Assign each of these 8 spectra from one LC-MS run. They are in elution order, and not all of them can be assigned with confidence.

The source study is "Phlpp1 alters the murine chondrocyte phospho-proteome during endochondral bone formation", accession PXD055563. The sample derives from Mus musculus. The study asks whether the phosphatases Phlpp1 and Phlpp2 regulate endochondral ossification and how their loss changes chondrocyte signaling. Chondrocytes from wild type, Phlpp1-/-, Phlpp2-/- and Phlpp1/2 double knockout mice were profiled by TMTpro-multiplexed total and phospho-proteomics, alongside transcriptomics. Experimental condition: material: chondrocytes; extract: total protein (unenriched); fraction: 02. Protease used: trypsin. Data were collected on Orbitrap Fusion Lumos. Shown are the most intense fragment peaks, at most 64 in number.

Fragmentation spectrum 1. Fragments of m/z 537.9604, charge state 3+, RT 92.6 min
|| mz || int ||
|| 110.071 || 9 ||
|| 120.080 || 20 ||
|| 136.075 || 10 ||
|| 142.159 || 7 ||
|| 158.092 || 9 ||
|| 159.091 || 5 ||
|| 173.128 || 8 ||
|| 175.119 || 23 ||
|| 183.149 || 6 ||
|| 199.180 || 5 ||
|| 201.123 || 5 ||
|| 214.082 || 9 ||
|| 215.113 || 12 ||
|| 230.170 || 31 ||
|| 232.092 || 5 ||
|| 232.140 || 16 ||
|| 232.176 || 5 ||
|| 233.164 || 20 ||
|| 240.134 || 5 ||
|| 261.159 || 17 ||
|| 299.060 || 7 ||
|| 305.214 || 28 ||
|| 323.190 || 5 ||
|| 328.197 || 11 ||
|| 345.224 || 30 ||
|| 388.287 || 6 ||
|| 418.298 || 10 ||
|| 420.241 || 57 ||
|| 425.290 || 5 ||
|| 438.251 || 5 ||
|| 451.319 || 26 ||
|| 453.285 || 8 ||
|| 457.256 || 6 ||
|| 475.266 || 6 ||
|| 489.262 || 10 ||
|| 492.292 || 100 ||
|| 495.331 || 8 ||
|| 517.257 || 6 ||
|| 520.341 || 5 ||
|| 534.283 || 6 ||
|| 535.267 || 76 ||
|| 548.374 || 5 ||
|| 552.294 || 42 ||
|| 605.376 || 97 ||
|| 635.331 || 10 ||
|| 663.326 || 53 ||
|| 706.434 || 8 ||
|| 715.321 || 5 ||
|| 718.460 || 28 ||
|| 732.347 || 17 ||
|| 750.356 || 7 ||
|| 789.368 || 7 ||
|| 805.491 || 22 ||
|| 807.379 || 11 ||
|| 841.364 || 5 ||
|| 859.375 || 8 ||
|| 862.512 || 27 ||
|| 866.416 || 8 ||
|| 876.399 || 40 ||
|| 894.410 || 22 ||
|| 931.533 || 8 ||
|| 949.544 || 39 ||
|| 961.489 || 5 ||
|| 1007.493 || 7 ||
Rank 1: [+304.2071]-DN[+0.9840]QSGSLLFIGR - 90%; or [+304.2071]-DNQ[+0.9840]SGSLLFIGR - 5%
Same sequence; the site is what is uncertain.
Peak annotations, assuming the first:
| m/z | ion |
|---|---|
| 120.08 | Imm-F |
| 158.09 | y1-NH3 |
| 173.13 | int(SL-CO) |
| 175.12 | y1 |
| 201.12 | int(SL) |
| 214.08 | int(SGS-H2O) |
| 215.11 | y2-NH3 |
| 232.09 | int(SGS) |
| 232.14 | y2 |
| 233.16 | int(LF-CO) |
| 261.16 | int(LF) |
| 305.21 | intact tag |
| 328.20 | y3-NH3 |
| 345.22 | y3 |
| 420.24 | b1 |
| 475.27 | y4-NH3 |
| 492.29 | y4 |
| 517.26 | b2-H2O |
| 535.27 | b2 |
| 605.38 | y5 |
| 635.33 | a3 |
| 663.33 | b3 |
| 718.46 | y6 |
| 732.35 | b4-H2O |
| 750.36 | b4 |
| 789.37 | b5-H2O |
| 805.49 | y7 |
| 807.38 | b5 |
| 862.51 | y8 |
| 866.42 | a6 |
| 876.40 | b6-H2O |
| 894.41 | b6 |
| 931.53 | y9-H2O |
| 949.54 | y9 |
| 1007.49 | b7 |

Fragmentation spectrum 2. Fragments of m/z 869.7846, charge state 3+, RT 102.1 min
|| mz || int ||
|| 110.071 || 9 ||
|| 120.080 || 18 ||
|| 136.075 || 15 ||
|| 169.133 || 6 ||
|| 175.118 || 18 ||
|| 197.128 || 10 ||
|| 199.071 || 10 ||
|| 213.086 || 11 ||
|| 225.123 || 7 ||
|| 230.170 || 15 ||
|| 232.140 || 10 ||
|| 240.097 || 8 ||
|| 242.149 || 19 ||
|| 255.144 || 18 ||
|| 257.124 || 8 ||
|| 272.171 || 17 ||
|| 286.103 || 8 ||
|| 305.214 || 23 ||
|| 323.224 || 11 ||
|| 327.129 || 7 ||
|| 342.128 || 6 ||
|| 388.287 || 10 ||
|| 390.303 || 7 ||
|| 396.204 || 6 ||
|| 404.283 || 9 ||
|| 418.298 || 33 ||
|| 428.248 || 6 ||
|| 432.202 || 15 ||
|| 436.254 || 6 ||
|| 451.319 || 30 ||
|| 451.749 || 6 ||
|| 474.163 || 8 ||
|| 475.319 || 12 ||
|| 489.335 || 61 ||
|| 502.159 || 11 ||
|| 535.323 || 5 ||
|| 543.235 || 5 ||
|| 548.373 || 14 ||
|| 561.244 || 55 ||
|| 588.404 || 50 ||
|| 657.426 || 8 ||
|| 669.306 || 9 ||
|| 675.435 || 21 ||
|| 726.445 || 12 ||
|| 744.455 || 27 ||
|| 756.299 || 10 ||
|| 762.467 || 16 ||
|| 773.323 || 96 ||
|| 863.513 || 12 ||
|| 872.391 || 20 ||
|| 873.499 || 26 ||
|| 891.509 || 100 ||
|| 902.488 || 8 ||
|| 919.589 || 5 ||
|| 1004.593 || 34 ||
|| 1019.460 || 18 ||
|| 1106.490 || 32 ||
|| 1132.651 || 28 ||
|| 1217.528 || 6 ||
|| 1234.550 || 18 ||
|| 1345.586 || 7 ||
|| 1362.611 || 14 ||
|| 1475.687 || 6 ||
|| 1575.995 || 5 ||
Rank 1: [+304.2071]-LAVSSELQIQQSFVPDEC[+57.0215]PR - 99%
Peak annotations:
| m/z | ion |
|---|---|
| 120.08 | Imm-F |
| 169.13 | int(VP-CO) |
| 175.12 | y1 |
| 197.13 | int(VP) |
| 213.09 | int(PD) |
| 242.15 | int(LQ) |
| 255.14 | y2-NH3 |
| 257.12 | int(QQ) |
| 272.17 | y2 |
| 305.21 | intact tag |
| 342.13 | int(PDE) |
| 390.30 | a1 |
| 418.30 | b1 |
| 432.20 | y3 |
| 489.34 | b2 |
| 502.16 | int(PDEC[+57.0215]) |
| 543.24 | y4-H2O |
| 561.24 | y4 |
| 588.40 | b3 |
| 657.43 | b4-H2O |
| 675.44 | b4 |
| 744.46 | b5-H2O |
| 756.30 | y6-NH3 |
| 762.47 | b5 |
| 773.32 | y6 |
| 863.51 | a6 |
| 872.39 | y7 |
| 873.50 | b6-H2O |
| 891.51 | b6 |
| 1004.59 | b7 |
| 1019.46 | y8 |
| 1106.49 | y9 |
| 1132.65 | b8 |
| 1217.53 | y10-NH3 |
| 1234.55 | y10 |
| 1345.59 | y11-NH3 |
| 1362.61 | y11 |
| 1475.69 | y12 |

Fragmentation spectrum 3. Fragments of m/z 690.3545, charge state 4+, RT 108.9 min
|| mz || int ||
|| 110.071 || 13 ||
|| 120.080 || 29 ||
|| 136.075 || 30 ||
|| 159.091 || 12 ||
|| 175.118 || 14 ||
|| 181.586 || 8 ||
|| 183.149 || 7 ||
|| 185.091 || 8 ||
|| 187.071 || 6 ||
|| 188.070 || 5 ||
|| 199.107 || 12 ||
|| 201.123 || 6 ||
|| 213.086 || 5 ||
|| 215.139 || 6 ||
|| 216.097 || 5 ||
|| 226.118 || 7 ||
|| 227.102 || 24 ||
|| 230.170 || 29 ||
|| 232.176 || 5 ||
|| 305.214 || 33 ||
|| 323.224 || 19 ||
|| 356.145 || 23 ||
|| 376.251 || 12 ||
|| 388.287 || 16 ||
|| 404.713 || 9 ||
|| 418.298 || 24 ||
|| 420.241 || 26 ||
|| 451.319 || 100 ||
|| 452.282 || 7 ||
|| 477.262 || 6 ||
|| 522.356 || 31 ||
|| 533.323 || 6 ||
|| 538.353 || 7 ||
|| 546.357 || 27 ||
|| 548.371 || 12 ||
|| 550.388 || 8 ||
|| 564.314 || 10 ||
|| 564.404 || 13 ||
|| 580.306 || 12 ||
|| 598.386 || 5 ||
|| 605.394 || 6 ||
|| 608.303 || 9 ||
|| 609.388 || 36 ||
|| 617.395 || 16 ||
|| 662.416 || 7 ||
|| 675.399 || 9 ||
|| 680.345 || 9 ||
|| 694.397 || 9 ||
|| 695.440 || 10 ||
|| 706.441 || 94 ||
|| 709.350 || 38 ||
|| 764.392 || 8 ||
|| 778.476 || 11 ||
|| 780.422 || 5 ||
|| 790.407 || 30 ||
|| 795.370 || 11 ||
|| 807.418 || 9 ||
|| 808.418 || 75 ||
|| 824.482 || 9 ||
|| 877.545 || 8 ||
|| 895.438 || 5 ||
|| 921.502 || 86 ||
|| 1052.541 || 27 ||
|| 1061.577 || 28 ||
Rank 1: [+304.2071]-N[+0.9840]GMTVLMMGSADALPEEPSAK[+304.2071] - 99%
Peak annotations:
| m/z | ion |
|---|---|
| 185.09 | int(PS) |
| 187.07 | int(AD) |
| 199.11 | int(PE-CO) |
| 201.12 | int(TV) |
| 216.10 | int(GSA) |
| 227.10 | int(PE) |
| 305.21 | intact tag |
| 356.15 | int(PEE) |
| 420.24 | b1 |
| 451.32 | y1 |
| 477.26 | b2 |
| 522.36 | y2 |
| 580.31 | a3 |
| 608.30 | b3 |
| 609.39 | y3 |
| 706.44 | y4 |
| 709.35 | b4 |
| 780.42 | a5 |
| 790.41 | b5-H2O |
| 808.42 | b5 |
| 921.50 | b6 |
| 1052.54 | b7 |
| 1061.58 | y7 |

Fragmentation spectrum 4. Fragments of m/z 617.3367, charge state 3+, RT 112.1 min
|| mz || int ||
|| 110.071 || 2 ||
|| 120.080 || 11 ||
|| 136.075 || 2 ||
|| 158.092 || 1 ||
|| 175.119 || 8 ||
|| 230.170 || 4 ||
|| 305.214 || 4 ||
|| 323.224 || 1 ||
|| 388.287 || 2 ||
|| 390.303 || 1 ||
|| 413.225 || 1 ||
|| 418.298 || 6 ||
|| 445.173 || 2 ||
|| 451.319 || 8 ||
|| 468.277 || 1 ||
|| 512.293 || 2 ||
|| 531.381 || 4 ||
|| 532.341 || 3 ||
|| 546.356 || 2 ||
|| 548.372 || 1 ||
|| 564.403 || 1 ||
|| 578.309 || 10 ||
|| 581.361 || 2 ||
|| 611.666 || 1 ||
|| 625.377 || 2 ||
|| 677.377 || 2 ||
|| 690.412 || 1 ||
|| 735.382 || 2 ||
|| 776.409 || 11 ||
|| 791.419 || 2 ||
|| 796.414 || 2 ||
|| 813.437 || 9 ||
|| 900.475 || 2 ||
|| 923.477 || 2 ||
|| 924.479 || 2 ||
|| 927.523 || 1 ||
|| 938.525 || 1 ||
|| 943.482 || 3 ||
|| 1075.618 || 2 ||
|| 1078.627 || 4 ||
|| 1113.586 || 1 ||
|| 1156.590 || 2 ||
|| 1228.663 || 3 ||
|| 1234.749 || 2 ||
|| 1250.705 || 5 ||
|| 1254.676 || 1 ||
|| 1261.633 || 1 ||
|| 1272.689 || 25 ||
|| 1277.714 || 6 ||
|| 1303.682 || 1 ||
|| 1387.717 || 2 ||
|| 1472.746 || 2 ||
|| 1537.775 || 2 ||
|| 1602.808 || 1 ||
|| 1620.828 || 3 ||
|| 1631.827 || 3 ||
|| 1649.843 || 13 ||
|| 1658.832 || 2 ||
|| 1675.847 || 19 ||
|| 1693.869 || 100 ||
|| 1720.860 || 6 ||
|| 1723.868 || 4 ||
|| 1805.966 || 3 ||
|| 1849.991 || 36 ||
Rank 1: none found

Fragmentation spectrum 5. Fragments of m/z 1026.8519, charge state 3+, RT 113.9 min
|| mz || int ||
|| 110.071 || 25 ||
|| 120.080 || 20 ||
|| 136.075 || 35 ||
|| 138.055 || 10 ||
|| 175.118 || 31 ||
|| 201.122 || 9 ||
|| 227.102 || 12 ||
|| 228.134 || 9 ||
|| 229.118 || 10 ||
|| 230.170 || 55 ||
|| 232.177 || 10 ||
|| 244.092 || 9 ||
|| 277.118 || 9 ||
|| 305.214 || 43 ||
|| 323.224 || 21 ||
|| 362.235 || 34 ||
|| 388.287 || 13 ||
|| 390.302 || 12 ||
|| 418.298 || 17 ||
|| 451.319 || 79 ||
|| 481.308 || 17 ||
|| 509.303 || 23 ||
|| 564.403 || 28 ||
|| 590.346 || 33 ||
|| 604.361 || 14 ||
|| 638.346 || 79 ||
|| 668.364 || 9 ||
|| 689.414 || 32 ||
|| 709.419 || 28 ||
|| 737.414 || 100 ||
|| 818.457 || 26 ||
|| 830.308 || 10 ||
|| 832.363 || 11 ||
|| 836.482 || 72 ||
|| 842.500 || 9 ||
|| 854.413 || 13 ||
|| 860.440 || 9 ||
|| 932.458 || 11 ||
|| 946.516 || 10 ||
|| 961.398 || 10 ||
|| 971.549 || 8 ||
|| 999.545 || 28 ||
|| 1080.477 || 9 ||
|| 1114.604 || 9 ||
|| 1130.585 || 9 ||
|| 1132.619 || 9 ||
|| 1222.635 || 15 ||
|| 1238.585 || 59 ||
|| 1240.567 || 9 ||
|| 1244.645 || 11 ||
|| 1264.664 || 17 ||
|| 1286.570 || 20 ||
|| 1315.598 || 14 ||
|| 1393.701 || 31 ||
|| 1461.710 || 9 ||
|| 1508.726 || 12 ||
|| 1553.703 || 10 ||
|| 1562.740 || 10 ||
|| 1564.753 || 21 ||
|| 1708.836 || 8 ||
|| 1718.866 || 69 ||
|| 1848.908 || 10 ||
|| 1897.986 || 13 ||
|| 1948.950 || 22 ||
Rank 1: unknown

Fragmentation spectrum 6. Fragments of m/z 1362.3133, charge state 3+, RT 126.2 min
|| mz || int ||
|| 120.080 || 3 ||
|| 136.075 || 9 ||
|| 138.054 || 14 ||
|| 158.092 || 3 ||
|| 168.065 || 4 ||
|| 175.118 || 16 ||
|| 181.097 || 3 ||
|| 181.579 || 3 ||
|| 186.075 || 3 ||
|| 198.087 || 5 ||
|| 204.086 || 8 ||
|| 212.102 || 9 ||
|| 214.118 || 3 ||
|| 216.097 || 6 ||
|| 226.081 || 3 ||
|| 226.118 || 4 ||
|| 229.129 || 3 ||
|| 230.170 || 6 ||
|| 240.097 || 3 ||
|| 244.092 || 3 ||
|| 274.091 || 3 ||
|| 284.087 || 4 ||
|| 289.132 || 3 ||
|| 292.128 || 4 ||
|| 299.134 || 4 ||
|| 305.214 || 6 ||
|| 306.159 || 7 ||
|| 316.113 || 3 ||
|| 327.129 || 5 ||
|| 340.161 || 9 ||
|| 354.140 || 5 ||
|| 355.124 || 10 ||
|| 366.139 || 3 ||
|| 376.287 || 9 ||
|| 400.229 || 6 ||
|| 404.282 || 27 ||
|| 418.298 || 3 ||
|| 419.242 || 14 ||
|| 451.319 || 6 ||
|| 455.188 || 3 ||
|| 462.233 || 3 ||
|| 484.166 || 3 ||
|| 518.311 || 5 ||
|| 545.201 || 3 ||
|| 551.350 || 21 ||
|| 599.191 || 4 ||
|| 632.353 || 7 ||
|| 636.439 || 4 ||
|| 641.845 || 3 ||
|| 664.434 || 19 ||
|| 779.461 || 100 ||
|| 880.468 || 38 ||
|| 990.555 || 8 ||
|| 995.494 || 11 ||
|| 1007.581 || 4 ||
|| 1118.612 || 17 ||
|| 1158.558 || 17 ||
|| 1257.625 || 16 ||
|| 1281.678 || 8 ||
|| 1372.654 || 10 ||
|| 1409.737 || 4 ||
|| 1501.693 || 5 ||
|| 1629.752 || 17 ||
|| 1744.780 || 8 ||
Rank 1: [+304.2071]-VFLDPNQYQQDMTNTIQN[+0.9840]GAEDVYDTFNVIMR - 90%
Peak annotations:
| m/z | ion |
|---|---|
| 120.08 | Imm-F |
| 136.08 | Imm-Y |
| 158.09 | y1-NH3 |
| 175.12 | y1 |
| 198.09 | int(TN-H2O) |
| 212.10 | int(PN) |
| 214.12 | int(NV) |
| 216.10 | int(TN) |
| 244.09 | int(QD) |
| 289.13 | y2-NH3 |
| 292.13 | int(QY) |
| 305.21 | intact tag |
| 306.16 | y2 |
| 316.11 | int(AED) |
| 327.13 | int(DPN) |
| 340.16 | int(PNQ) |
| 376.29 | a1 |
| 404.28 | b1 |
| 419.24 | y3 |
| 455.19 | int(DPNQ) |
| 462.23 | int(TFNV) |
| 518.31 | y4 |
| 551.35 | b2 |
| 632.35 | y5 |
| 636.44 | a3 |
| 664.43 | b3 |
| 779.46 | b4 |
| 880.47 | y7 |
| 990.56 | b6 |
| 995.49 | y8 |
| 1118.61 | b7 |
| 1158.56 | y9 |
| 1257.63 | y10 |
| 1281.68 | b8 |
| 1372.65 | y11 |
| 1409.74 | b9 |
| 1501.69 | y12 |
| 1629.75 | y14 |
| 1744.78 | y15 |

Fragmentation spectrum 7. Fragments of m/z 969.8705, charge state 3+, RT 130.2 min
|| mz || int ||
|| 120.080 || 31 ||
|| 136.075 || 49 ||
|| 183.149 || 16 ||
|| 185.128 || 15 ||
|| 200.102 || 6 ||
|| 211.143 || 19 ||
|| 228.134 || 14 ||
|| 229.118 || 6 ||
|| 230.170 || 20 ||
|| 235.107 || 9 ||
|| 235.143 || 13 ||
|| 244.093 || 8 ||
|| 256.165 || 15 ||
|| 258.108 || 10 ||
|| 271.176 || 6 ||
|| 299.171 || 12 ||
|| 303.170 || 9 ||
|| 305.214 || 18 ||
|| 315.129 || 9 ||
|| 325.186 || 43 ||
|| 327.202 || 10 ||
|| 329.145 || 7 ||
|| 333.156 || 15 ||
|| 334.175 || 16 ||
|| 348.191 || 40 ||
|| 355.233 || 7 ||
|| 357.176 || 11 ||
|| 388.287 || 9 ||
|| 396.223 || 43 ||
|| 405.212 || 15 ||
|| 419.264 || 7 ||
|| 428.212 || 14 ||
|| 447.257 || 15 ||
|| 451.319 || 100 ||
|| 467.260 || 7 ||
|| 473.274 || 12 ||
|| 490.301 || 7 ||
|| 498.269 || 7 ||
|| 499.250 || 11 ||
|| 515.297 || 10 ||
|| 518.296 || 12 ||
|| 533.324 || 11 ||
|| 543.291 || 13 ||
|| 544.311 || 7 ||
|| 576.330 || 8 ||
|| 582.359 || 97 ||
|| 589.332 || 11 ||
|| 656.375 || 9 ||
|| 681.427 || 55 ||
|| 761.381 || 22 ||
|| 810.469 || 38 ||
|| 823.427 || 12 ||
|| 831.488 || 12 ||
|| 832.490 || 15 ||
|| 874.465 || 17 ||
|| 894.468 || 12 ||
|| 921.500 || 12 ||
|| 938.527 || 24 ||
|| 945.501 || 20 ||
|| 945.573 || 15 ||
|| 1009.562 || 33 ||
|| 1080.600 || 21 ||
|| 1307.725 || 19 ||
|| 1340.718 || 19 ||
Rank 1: LAYVAAGDLAPINAFIGGLAAQEVMK[+304.2071] - 99%
Peak annotations:
| m/z | ion |
|---|---|
| 120.08 | Imm-F |
| 136.08 | Imm-Y |
| 183.15 | int(PI-CO) |
| 185.13 | b2 |
| 200.10 | int(AQ) |
| 211.14 | int(PI) |
| 228.13 | int(IN) |
| 229.12 | int(DL) |
| 235.11 | int(AY) |
| 244.09 | int(AGD) |
| 256.17 | int(LAA) |
| 258.11 | int(QE) |
| 299.17 | int(INA) |
| 305.21 | intact tag |
| 315.13 | int(AAGD) |
| 325.19 | int(PIN) |
| 329.15 | int(AQE) |
| 333.16 | int(NAF) |
| 334.18 | int(AYV) |
| 348.19 | b3 |
| 357.18 | int(QEV) |
| 396.22 | int(APIN) |
| 405.21 | int(AYVA) |
| 419.26 | a4 |
| 428.21 | int(AQEV) |
| 447.26 | b4 |
| 451.32 | y1 |
| 490.30 | a5 |
| 518.30 | b5 |
| 543.29 | int(PINAF) |
| 582.36 | y2 |
| 589.33 | b6 |
| 656.38 | int(PINAFI) |
| 681.43 | y3 |
| 761.38 | b8 |
| 810.47 | y4 |
| 874.47 | b9 |
| 921.50 | y5-NH3 |
| 938.53 | y5 |
| 945.50 | b10 |
| 1009.56 | y6 |
| 1080.60 | y7 |
| 1307.73 | y10 |
| 1340.72 | b14 |

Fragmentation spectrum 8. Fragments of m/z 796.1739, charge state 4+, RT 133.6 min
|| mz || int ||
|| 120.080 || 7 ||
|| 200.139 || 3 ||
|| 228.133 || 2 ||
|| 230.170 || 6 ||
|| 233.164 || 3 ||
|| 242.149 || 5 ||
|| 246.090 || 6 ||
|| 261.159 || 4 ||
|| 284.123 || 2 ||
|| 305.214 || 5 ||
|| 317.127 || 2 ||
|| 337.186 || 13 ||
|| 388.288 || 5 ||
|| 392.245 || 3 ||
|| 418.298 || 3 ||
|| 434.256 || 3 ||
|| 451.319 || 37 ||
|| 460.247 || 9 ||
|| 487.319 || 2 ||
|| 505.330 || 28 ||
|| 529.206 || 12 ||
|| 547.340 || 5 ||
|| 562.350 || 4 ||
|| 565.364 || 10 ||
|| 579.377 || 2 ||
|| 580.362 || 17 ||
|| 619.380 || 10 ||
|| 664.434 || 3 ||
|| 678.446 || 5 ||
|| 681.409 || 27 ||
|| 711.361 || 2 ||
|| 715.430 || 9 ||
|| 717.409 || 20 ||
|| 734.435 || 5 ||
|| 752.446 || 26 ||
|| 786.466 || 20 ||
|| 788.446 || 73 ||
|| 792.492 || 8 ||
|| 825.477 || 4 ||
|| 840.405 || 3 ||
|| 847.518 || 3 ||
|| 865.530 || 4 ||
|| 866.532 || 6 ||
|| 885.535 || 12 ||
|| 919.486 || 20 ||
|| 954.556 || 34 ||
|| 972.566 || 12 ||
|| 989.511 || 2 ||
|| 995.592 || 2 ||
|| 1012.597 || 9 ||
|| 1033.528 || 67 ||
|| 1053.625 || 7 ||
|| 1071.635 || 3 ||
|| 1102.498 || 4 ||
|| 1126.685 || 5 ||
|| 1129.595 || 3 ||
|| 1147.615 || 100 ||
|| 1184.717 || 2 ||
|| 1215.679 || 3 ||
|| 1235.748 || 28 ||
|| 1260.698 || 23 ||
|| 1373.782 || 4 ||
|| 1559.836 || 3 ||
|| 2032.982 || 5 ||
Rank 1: [+304.2071]-LFVQLAGDDMEVSATELMNILNK[+304.2071] and a sodium ion in place of a proton (+21.982 Da), position not fixed by the fragments - 40%
Peak annotations:
| m/z | ion |
|---|---|
| 120.08 | Imm-F |
| 305.21 | intact tag |
| 418.30 | b1 |
| 451.32 | y1 |
| 565.36 | b2 |
| 664.43 | b3 |
| 678.45 | y3 |
| 717.41 | y10-NH3++ |
| 792.49 | b4 |
| 2032.98 | b16 |